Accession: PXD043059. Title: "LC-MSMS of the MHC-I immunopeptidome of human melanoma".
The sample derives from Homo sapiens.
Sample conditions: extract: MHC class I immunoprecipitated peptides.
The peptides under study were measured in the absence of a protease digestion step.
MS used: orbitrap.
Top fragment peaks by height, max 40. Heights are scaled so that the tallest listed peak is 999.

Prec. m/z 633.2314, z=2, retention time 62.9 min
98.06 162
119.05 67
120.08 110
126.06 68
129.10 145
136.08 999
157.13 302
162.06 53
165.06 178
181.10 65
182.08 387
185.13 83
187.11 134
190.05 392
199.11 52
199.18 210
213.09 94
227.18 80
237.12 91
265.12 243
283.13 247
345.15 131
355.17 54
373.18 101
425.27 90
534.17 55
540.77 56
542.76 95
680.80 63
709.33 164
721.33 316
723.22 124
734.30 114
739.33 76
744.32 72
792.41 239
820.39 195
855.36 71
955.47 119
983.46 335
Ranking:
  (ac)-M(ox)DDSDTPTYY (probable)
Mods: acetylation on the N-terminus and oxidation on M1; Monoisotopic mass: 1264.4442 Da; Precursor error: +3.2 ppm; Explained intensity: 31%; Bonds covered: 4 of 9; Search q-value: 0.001; Protein: Consortin (CNST, Q6PJW8); Taxon: Homo sapiens; Order not shown by the fragments: D2-T6, P7-T8
Matched peaks: 136.08: imm. Y | 162.06: a(1) | 182.08: y(1) | 190.05: b(1) | 345.15: y(2) | 723.22: b(6)